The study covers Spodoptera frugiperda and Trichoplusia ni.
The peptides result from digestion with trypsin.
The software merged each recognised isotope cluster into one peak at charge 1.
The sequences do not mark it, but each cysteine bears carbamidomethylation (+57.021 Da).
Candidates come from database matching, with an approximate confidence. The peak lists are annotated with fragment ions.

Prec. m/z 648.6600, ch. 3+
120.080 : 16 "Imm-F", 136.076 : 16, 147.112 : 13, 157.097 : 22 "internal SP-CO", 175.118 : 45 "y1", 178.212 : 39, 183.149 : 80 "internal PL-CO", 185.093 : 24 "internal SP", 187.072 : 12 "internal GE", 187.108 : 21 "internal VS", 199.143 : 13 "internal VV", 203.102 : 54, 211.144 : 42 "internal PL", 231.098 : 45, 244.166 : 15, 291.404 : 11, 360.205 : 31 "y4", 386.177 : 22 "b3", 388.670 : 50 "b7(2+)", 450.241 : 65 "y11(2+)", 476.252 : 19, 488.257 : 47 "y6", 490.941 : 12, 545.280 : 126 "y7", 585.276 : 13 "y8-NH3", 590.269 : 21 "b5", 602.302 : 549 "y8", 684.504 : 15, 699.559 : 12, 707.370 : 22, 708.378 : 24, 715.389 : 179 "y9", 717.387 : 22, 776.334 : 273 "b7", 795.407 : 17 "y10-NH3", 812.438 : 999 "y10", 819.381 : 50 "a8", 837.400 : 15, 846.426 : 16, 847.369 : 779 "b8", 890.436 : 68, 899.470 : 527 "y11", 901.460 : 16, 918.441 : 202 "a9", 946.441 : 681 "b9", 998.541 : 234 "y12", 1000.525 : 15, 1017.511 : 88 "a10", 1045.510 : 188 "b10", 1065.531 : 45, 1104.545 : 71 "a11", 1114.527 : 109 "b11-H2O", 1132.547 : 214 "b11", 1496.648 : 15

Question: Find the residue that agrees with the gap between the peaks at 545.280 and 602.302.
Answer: Spacing 57.022 -> glycine (G), residue mass 57.021.

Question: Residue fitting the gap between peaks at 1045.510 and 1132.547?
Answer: The residue matching the gap of 87.037 is serine (S), residue mass 87.032.

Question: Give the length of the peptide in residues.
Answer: The peptide is 21 residues long.

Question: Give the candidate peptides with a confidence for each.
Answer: RNDGFGEAVVSPLGGGAGGAR [very high, 99%]

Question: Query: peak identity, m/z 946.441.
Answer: The ion at m/z 946.441 is b9, corresponding to the first 9 residues (RNDGFGEAV), charge 1+.

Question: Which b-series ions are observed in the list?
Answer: b3, b5, b7, b8, b9, b10 and b11.

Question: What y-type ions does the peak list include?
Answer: y1, y4, y6, y7, y8, y9, y10, y11 and y12.

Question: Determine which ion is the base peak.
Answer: The peak at m/z 812.438 comes from y10, that is, the last 10 residues (PLGGGAGGAR), charge 1+.